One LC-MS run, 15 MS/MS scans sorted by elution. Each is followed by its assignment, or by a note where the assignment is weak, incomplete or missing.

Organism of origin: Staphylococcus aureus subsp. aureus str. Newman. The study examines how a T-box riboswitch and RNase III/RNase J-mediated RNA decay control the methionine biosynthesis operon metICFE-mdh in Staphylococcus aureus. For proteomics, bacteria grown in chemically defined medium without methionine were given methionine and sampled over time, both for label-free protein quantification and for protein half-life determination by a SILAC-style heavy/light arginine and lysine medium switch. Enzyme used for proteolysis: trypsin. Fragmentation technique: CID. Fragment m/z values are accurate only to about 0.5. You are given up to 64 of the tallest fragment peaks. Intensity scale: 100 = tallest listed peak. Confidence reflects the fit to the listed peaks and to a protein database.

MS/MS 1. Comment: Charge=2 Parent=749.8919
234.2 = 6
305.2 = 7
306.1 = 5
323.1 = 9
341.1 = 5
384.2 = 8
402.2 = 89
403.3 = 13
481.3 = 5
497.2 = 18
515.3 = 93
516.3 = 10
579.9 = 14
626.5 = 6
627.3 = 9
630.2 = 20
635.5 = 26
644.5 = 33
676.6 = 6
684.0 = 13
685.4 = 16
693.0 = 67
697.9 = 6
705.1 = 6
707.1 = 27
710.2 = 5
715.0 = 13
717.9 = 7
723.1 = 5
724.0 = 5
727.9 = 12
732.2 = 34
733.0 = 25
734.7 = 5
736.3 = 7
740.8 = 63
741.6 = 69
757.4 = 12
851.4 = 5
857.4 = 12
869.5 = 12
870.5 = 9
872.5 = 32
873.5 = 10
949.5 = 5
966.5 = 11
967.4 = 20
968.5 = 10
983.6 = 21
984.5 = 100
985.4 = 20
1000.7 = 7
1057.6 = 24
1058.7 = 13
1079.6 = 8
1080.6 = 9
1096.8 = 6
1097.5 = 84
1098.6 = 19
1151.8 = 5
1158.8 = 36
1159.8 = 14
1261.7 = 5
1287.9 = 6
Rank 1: NPQ[Deamidated]TGKEIDIPASK (0.98)
Intensity explained: 72%
Bonds covered: 11 of 13
Order taken from the database: E7-I8, S13-K14
Peak assignments:
- y2 +SK, 234.2
- y3 +A, 305.2
- y4 +P, 402.2
- y5 +I, 515.3
- y8 +EID, 872.5
- y9 +K, 1000.7
- y10 +G, 1057.6
- y11 +T, 1158.8
- y11^2, 579.9
- y12^2 +Q[Deamidated], 644.5
- y13^2 +P, 693.0
- b3 +NPQ[Deamidated], 341.1
- b6 +TGK, 627.3
- b8 +EI, 869.5
- b9 +D, 984.5
- b10 +I, 1097.5
- y4-H2O, 384.2
- y9-NH3, 983.6
- y12-H2O^2, 635.5
- y13-H2O^2, 684.0
- b3-H2O, 323.1
- b5-H2O, 481.3
- b8-H2O, 851.4
- b9-H2O, 966.5
- b9-NH3, 967.4
- b10-H2O, 1079.6
- b10-NH3, 1080.6
- precursor-H2O^2, 740.8
- y4 M+1, 403.3
- y5 M+1, 516.3
- y8 M+1, 873.5
- b9-NH3 M+1, 968.5
- b9 M+1, 985.4
- y10 M+1, 1058.7
- b10 M+1, 1098.6
- y11 M+1, 1159.8

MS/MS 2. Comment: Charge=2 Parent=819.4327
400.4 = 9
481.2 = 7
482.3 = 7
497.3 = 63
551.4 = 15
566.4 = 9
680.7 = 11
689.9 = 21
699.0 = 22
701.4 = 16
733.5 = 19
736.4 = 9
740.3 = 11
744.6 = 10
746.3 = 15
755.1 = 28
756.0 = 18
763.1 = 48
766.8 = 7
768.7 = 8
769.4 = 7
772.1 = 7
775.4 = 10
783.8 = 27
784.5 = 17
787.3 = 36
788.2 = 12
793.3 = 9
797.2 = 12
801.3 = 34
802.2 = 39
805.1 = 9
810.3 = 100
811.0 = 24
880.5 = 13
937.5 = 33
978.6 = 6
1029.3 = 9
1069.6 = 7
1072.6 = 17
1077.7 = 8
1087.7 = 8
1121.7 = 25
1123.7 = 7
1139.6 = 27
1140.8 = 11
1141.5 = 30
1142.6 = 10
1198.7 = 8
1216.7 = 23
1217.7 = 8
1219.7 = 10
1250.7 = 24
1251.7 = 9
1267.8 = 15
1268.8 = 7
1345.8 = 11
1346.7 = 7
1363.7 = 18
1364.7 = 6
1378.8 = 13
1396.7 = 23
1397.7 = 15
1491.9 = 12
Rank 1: IKEQW[Oxidation]GSLEEFKK (0.75)
Peak assignments:
- y4, 551.4
- y7 +SLE, 880.5
- y8 +G, 937.5
- y9 +W[Oxidation], 1139.6
- y10 +Q, 1267.8
- y11 +E, 1396.7
- y11^2, 699.0
- y12^2 +K, 763.1
- b5, 701.4
- b9, 1087.7
- b10 +E, 1216.7
- b11 +F, 1363.7
- b12 +K, 1491.9
- b4-H2O, 481.2
- b9-H2O, 1069.6
- b10-H2O, 1198.7
- precursor-H2O^2, 810.3
- y9 M+1, 1140.8
- b10 M+1, 1217.7
- y10 M+1, 1268.8
- b11 M+1, 1364.7
- y11 M+1, 1397.7

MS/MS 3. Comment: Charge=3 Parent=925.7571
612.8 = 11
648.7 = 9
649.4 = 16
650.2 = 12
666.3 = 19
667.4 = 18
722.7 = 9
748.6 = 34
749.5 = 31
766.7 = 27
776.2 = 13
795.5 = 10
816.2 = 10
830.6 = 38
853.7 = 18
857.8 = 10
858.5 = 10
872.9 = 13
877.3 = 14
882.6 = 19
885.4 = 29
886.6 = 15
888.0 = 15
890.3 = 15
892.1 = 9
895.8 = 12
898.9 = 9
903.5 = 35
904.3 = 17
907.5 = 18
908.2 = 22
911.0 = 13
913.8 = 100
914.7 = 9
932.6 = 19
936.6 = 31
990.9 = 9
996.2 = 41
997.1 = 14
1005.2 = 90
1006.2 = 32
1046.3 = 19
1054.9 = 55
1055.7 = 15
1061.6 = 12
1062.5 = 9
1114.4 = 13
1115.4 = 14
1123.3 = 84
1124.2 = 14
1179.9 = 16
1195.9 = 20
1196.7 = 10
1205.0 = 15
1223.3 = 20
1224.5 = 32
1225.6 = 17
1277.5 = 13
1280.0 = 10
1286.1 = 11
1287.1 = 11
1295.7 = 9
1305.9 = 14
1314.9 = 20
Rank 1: ESLSIHVHPDN[Deamidated]SYAYEHENGQYGK (0.50); else ESLSIHVHPDNSYAYEHENGQYGK picked at isotope +1 (0.35)
The extra dalton could be deamidation or an isotope peak.
Peak assignments for the leading candidate:
- y6, 666.3
- y7 +E, 795.5
- y8 +H, 932.6
- y9 +E, 1061.6
- y10 +Y, 1224.5
- y11 +A, 1295.7
- y17^2, 1005.2
- y18^2 +V, 1054.9
- y19^2 +H, 1123.3
- b8, 903.5
- b17^2, 990.9
- b21^2, 1205.0
- b6-H2O or y6-NH3, 649.4
- y9 M+1, 1062.5
- y10 M+1, 1225.6

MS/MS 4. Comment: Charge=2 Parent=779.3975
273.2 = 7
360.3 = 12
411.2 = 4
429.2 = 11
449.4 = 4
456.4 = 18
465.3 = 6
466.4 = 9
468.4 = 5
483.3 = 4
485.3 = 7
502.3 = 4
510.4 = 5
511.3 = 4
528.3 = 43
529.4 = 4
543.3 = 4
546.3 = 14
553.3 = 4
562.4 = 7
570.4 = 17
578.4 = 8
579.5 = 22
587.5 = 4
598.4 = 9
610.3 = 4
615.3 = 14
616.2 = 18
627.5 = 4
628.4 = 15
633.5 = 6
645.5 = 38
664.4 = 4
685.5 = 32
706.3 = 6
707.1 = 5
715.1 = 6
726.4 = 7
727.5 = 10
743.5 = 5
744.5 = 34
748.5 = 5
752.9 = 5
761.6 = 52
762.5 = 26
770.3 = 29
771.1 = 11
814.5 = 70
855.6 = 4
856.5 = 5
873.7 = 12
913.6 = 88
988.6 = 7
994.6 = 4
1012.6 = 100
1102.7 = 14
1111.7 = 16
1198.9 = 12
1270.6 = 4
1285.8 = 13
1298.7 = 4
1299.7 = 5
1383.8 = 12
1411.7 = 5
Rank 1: [Carbamidomethyl]-TNSSVVVEDNPAIR (0.70)
Peak assignments:
- y4, 456.4
- y5 +N, 570.4
- y6 +D, 685.5
- y7 +E, 814.5
- y8 +V, 913.6
- y9 +V, 1012.6
- y10 +V, 1111.7
- y11 +S, 1198.9
- y12 +S, 1285.8
- b2 +[Carbamidomethyl]-TN, 273.2
- b3 +S, 360.3
- b5 +SV, 546.3
- b6 +V, 645.5
- b7 +V, 744.5
- b8 +E, 873.7
- b9 +D, 988.6
- b10 +N, 1102.7
- b12 +PA, 1270.6
- b13 +I, 1383.8
- y5-NH3, 553.3
- y9-H2O, 994.6
- b4-H2O, 429.2
- b5-H2O, 528.3
- b6-H2O, 627.5
- b6-NH3, 628.4
- b7-NH3, 727.5
- b8-H2O, 855.6
- b8-NH3, 856.5
- precursor-H2O^2, 770.3

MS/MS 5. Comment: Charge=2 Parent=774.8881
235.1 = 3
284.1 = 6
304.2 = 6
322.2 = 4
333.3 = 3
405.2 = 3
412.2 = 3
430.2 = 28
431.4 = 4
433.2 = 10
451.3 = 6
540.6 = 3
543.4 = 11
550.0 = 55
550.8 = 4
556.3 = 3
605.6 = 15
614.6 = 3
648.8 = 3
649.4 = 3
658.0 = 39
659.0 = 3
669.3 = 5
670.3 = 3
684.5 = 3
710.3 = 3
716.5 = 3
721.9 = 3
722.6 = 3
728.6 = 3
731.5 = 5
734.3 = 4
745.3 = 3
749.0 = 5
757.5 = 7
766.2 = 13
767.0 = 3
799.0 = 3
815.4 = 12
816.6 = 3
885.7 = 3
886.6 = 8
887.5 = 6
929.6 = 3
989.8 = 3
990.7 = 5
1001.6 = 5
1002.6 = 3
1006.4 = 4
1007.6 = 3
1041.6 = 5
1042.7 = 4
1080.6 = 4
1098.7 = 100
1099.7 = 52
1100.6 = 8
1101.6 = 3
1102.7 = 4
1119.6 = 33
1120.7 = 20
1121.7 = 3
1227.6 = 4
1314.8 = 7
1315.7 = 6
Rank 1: SFSEPDASK[Carbamidomethyl]LPWK (0.90)
Intensity explained: 81%
Bonds covered: 11 of 12
Order taken from the database: W12-K13
Peak assignments:
- y2 +WK, 333.3
- y3 +P, 430.2
- y4 +L, 543.4
- y5 +K[Carbamidomethyl], 728.6
- y6 +S, 815.4
- y7 +A, 886.6
- y8 +D, 1001.6
- y9 +P, 1098.7
- y9^2, 550.0
- y10 +E, 1227.6
- y11 +S, 1314.8
- y11^2, 658.0
- y12^2 +F, 731.5
- b2 +SF, 235.1
- b3 +S, 322.2
- b4 +E, 451.3
- b7 +PDA, 734.3
- b9 +SK[Carbamidomethyl], 1006.4
- b10 +L, 1119.6
- y3-H2O, 412.2
- y9-H2O, 1080.6
- y10-H2O^2, 605.6
- b3-H2O, 304.2
- b4-H2O, 433.2
- precursor-H2O^2, 766.2
- y3 M+1, 431.4
- y6 M+1, 816.6
- y7 M+1, 887.5
- y8 M+1, 1002.6
- b9 M+1, 1007.6
- y9 M+1, 1099.7
- b10 M+1, 1120.7
- y11 M+1, 1315.7

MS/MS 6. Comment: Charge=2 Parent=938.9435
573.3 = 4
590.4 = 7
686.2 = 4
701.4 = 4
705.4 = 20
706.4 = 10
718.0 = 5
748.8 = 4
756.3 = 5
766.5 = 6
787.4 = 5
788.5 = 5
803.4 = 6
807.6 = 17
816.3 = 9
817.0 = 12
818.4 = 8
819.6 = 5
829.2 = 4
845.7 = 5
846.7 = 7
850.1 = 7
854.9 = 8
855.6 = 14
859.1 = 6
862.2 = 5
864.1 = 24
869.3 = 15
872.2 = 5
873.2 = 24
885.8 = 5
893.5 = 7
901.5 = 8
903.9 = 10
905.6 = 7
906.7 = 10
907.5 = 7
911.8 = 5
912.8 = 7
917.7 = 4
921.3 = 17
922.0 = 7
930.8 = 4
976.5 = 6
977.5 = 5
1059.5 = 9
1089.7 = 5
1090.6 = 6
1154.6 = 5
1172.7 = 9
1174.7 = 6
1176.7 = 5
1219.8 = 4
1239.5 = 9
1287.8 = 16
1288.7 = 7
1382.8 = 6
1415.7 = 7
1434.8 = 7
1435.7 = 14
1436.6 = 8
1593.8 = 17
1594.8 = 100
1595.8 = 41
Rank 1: TEDINQTKQ[Deamidated]DIQDTLN (0.80); else TEDIN[Deamidated]QTKQDIQDTLN (0.10); else TEDINQ[Deamidated]TKQDIQDTLN (0.05)
Localization is not certain.
Peak assignments for the leading candidate:
- y5, 590.4
- y7 +DI, 818.4
- y10 +TKQ[Deamidated], 1176.7
- b6, 701.4
- b9 +TKQ[Deamidated], 1059.5
- b10 +D, 1174.7
- b11 +I, 1287.8
- b12 +Q, 1415.7
- b14^2 +DT, 816.3
- b15^2 +L, 873.2
- b11 M+1, 1288.7

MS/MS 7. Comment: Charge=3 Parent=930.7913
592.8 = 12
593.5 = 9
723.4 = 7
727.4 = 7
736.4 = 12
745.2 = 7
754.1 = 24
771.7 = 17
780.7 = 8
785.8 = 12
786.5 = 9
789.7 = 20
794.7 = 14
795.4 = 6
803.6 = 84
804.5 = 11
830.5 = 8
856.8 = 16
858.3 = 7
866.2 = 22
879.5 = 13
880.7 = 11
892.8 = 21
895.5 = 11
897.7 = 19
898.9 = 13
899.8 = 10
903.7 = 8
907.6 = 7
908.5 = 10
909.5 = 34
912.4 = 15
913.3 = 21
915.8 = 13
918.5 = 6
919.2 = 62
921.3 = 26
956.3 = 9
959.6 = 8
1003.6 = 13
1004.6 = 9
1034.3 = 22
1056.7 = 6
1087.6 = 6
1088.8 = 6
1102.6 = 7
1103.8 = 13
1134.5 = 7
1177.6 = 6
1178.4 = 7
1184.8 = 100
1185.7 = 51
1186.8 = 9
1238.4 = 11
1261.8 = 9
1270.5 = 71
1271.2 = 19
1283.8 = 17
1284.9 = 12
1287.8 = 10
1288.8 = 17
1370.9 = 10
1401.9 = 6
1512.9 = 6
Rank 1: LHGQSSIGVGGHM[Oxidation]NDVPGAESINEVLR picked at isotope +1 (0.90); else LHGQSSIGVGGH[Oxidation]MNDVPGAESINEVLR picked at isotope +1 (0.05)
Localization is not certain.
Intensity explained: 45%
Bonds covered: 11 of 26
Order taken from the database: L1-H2, G3-Q4, S6-I7, G10-M13, N14-D15, G18-A19, E20-R27
Peak assignments for the leading candidate:
- y8, 959.6
- y10 +GA, 1087.6
- y11 +P, 1184.8
- y12 +V, 1283.8
- y14 +ND, 1512.9
- y18^2, 956.3
- y20^2 +GV, 1034.3
- y22^2 +SI, 1134.5
- y23^2 +S, 1177.6
- y23^3, 785.8
- y25^2 +GQ, 1270.5
- b7, 723.4
- b8 +G, 780.7
- b9 +V, 879.5
- b15^2, 754.1
- b16^2 +V, 803.6
- a10, 908.5
- a12, 1102.6
- y7 or y15^2, 830.5
- y11 M+1, 1185.7
- y12 M+1, 1284.9

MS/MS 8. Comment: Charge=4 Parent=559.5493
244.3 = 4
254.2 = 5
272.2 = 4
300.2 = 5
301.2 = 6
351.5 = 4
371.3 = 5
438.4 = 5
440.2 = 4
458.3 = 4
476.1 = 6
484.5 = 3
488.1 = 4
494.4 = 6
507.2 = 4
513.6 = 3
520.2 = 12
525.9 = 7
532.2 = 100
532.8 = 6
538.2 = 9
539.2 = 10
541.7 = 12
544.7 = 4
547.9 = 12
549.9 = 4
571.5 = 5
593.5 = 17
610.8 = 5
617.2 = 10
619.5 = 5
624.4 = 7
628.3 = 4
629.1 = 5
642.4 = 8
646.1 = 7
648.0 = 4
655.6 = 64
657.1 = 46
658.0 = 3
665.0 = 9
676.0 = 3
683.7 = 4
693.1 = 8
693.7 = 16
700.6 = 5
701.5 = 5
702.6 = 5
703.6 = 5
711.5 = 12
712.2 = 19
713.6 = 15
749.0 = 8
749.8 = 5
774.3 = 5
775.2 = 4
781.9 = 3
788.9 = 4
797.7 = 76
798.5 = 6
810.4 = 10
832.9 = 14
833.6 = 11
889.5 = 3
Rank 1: not identified

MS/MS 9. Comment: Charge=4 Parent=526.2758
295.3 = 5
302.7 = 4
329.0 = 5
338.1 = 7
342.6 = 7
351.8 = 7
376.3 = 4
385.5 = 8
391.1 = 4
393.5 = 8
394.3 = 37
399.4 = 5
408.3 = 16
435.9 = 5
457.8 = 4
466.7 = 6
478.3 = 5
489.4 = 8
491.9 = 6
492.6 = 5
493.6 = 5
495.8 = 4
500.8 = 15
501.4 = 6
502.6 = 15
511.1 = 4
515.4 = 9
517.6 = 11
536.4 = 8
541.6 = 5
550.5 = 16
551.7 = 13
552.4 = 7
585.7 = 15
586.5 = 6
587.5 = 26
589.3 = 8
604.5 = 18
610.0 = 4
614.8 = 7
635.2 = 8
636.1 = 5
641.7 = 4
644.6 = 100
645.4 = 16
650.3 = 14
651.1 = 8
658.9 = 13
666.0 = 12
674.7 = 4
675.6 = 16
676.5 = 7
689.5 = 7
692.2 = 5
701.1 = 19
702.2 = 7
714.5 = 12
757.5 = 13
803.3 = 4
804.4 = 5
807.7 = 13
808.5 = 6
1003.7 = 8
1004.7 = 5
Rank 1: M[Oxidation]N[Ammonia-loss]KTDLINAVAEQADLTKK (0.70)
Peak assignments:
- y3 +TKK, 376.3
- y4 +L, 489.4
- y5 +D, 604.5
- y6 +A, 675.6
- y9 +AEQ, 1003.7
- y9^2, 502.6
- y10^2 +V, 551.7
- y12^2 +NA, 644.6
- y13^2 +I, 701.1
- y14^2 +L, 757.5
- b5, 589.3
- b7^2 +LI, 408.3
- b9^2 +NA, 500.8
- b10^2 +V, 550.5
- b11^2 +A, 585.7
- b12^2 +E, 650.3
- b13^2 +Q, 714.5
- b15^2 +AD, 807.7
- y11^2 or y5-NH3, 587.5
- y6 M+1, 676.5
- y9 M+1, 1004.7

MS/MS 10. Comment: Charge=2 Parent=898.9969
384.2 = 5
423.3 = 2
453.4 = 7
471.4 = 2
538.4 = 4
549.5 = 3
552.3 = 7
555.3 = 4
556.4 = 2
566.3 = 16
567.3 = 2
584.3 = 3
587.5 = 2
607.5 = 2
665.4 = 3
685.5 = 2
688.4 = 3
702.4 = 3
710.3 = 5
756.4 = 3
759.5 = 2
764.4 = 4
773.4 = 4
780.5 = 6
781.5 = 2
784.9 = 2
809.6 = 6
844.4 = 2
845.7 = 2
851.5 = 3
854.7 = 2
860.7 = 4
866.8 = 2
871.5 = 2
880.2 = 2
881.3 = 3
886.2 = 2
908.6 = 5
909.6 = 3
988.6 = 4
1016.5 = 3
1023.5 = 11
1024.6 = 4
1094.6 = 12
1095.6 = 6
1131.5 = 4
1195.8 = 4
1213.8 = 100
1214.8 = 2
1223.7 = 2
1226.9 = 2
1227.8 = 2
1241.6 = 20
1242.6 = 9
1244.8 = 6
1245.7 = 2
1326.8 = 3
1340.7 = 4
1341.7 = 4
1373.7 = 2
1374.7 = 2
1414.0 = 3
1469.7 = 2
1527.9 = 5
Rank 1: [Carbamidomethyl]-LVNSLPQGATATDLALR (0.70)
Peak assignments:
- y6, 688.4
- y7 +A, 759.5
- y8 +T, 860.7
- y10 +GA, 988.6
- y12 +PQ, 1213.8
- y12^2, 607.5
- y13 +L, 1326.8
- y14 +S, 1414.0
- y15 +N, 1527.9
- y15^2, 764.4
- b3 +[Carbamidomethyl]-LVN, 384.2
- b4 +S, 471.4
- b5 +L, 584.3
- b7 +PQ, 809.6
- b4-H2O, 453.4
- b5-H2O, 566.3
- y12 M+1, 1214.8

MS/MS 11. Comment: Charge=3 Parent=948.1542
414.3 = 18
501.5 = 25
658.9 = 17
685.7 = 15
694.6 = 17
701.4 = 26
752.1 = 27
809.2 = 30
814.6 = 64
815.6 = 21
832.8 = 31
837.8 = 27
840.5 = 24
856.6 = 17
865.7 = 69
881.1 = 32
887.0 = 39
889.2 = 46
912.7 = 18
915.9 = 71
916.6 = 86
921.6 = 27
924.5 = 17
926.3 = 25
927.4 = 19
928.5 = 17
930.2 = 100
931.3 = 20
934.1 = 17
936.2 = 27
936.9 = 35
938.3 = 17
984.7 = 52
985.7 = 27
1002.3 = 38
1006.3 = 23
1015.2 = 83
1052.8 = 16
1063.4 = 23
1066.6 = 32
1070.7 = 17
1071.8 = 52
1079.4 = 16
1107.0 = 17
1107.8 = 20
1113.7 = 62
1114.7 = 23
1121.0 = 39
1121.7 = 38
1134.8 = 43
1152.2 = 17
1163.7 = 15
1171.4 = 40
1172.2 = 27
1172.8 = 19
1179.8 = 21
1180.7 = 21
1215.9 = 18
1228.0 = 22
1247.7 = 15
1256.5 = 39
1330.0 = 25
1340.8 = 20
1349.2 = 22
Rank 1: SPFGGGVHTPELHADNLEGILAQ[Deamidated]SPGLK (0.98)
Intensity explained: 59%
Bonds covered: 19 of 27
Order taken from the database: S1-P2, G5-V7, P10-E11, G19-I20, P25-K28
Peak assignments:
- y4, 414.3
- y5 +S, 501.5
- y7 +AQ[Deamidated], 701.4
- y8 +L, 814.6
- y10 +GI, 984.7
- y11 +E, 1113.7
- y13 +NL, 1340.8
- y16^2 +HAD, 832.8
- y17^2 +L, 889.2
- y19^2 +PE, 1002.3
- y20^2 +T, 1052.8
- y21^2 +H, 1121.0
- y24^2 +GGV, 1228.0
- y25^2 +G, 1256.5
- y26^2 +F, 1330.0
- y26^3, 887.0
- b9, 840.5
- b11 +PE, 1066.6
- b12 +L, 1179.8
- b13^2 +H, 658.9
- b14^2 +A, 694.6
- b15^2 +D, 752.1
- b16^2 +N, 809.2
- b17^2 +L, 865.7
- b18^2 +E, 930.2
- b20^2 +GI, 1015.2
- b21^2 +L, 1071.8
- b22^2 +A, 1107.0
- b14-H2O^2, 685.7
- b17-H2O^2, 856.6
- b20-H2O^2, 1006.3
- y8 M+1, 815.6
- y10 M+1, 985.7
- y11 M+1, 1114.7

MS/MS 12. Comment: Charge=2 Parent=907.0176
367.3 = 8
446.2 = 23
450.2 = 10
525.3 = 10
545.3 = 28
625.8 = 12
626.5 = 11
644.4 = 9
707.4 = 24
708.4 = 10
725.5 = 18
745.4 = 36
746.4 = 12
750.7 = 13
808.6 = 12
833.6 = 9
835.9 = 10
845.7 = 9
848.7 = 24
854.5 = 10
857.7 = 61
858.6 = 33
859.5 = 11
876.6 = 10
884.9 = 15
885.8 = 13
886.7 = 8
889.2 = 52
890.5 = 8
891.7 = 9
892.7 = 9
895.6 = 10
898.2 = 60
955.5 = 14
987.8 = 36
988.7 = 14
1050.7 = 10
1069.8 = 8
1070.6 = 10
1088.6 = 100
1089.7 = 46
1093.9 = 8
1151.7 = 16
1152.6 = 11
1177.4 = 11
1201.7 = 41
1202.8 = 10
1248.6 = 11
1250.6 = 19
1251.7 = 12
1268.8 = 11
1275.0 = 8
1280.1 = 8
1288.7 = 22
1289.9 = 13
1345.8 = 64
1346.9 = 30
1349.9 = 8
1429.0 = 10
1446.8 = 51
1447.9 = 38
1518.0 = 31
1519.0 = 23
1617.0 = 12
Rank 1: VPVATGSLTELTVVLE[Carbamidomethyl]K (0.60); else VPVATGSLTELTVVLEK[Carbamidomethyl] (0.15)
Localization is not certain.
Peak assignments for the leading candidate:
- y3 +LE[Carbamidomethyl]K, 446.2
- y4 +V, 545.3
- y5 +V, 644.4
- y6 +T, 745.4
- y8 +EL, 987.8
- y9 +T, 1088.6
- y10 +L, 1201.7
- y11 +S, 1288.7
- y12 +G, 1345.8
- y13 +T, 1446.8
- y14 +A, 1518.0
- y15 +V, 1617.0
- y16^2 +P, 857.7
- b4, 367.3
- b6 +TG, 525.3
- b8 +SL, 725.5
- b10 +TE, 955.5
- b13 +LTV, 1268.8
- y5-H2O, 626.5
- y9-H2O, 1070.6
- b5-H2O, 450.2
- b8-H2O, 707.4
- b9-H2O, 808.6
- b11-H2O, 1050.7
- b12-H2O, 1151.7
- b13-H2O, 1250.6
- precursor-H2O^2, 898.2
- b8-H2O M+1, 708.4
- y6 M+1, 746.4
- y8 M+1, 988.7
- y9 M+1, 1089.7
- b12-H2O M+1, 1152.6
- y10 M+1, 1202.8
- b13-H2O M+1, 1251.7
- y11 M+1, 1289.9
- y12 M+1, 1346.9
- y13 M+1, 1447.9
- y14 M+1, 1519.0

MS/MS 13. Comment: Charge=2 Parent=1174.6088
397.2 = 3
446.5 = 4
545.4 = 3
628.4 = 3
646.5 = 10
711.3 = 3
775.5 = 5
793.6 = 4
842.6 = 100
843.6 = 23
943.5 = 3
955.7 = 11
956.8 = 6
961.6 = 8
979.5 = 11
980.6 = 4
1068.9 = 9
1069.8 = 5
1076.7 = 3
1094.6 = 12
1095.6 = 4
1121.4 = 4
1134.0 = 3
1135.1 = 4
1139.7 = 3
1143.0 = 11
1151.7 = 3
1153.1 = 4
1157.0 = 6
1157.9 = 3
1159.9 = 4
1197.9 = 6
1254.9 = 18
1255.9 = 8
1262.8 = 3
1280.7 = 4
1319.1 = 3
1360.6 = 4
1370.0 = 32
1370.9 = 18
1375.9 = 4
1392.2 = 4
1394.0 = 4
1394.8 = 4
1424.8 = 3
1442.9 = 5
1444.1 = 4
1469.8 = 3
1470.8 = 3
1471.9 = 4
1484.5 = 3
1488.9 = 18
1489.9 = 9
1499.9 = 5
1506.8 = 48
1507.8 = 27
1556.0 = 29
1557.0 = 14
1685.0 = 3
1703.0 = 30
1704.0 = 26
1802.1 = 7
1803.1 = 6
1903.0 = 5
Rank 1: IGM[Oxidation]TQVFGEN[Deamidated]GELIPVTVVEAK (0.99)
Intensity explained: 78%
Bonds covered: 10 of 21
Order taken from the database: I1-Q5, V6-F7, G8-E9, P15-T17, V19-K22
Peak assignments:
- y4, 446.5
- y5 +V, 545.4
- y8 +PVT, 842.6
- y9 +I, 955.7
- y10 +L, 1068.9
- y11 +E, 1197.9
- y12 +G, 1254.9
- y13 +N[Deamidated], 1370.0
- y15 +GE, 1556.0
- y17 +VF, 1802.1
- b7, 793.6
- b9 +GE, 979.5
- b10 +N[Deamidated], 1094.6
- b11 +G, 1151.7
- b12 +E, 1280.7
- b14 +LI, 1506.8
- b18, 1903.0
- b7-H2O, 775.5
- b9-H2O, 961.6
- b10-H2O, 1076.7
- b12-H2O, 1262.8
- b13-H2O, 1375.9
- b14-H2O, 1488.9
- b6 or y6, 646.5
- y16 or b16, 1703.0
- y8 M+1, 843.6
- y9 M+1, 956.8
- b9 M+1, 980.6
- y10 M+1, 1069.8
- b10 M+1, 1095.6
- y12 M+1, 1255.9
- y13 M+1, 1370.9
- b14 M+1, 1507.8
- y15 M+1, 1557.0
- y17 M+1, 1803.1

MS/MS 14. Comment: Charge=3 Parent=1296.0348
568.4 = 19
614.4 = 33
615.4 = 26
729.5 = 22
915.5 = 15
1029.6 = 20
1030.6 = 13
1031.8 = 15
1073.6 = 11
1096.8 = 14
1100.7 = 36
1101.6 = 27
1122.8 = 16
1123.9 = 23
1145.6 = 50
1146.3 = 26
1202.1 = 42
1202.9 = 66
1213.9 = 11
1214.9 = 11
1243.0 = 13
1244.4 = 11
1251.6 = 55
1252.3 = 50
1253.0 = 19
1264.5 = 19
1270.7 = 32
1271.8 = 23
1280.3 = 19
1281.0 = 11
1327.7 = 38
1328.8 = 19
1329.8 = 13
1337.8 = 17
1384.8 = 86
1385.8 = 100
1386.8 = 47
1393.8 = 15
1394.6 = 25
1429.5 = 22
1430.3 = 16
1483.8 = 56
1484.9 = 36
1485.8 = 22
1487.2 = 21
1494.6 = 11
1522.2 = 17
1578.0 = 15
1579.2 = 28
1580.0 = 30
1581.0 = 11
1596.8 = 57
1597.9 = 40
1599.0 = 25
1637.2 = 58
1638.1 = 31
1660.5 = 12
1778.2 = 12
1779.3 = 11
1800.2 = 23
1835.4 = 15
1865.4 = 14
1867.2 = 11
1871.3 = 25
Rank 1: no reliable match

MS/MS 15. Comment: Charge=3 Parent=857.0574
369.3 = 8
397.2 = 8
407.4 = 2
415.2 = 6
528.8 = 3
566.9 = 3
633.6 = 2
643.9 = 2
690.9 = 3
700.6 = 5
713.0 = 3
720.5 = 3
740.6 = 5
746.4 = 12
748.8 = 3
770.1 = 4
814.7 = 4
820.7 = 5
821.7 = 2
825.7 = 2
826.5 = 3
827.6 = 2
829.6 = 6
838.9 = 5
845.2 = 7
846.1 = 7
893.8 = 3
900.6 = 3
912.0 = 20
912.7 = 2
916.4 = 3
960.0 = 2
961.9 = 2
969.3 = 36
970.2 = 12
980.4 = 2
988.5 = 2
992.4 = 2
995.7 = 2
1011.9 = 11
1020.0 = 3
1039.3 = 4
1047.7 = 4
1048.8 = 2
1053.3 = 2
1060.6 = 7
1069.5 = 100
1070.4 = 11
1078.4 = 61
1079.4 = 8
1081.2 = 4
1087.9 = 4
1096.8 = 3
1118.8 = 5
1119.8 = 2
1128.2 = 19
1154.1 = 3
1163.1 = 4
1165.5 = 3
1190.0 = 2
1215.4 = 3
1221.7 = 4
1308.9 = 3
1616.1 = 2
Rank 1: EDAVW[Dioxidation]DLTQVFADFAEGDFHPK (0.40)
Peak assignments:
- y6, 700.6
- y7 +E, 829.6
- y8 +A, 900.6
- y9 +F, 1047.7
- y12^2 +FAD, 690.9
- y13^2 +V, 740.6
- y17^2, 969.3
- y18^2 +W[Dioxidation], 1078.4
- b5, 633.6
- y19-H2O^3, 746.4
- y18-H2O^2 or y18-NH3^2, 1069.5
- y9 M+1, 1048.8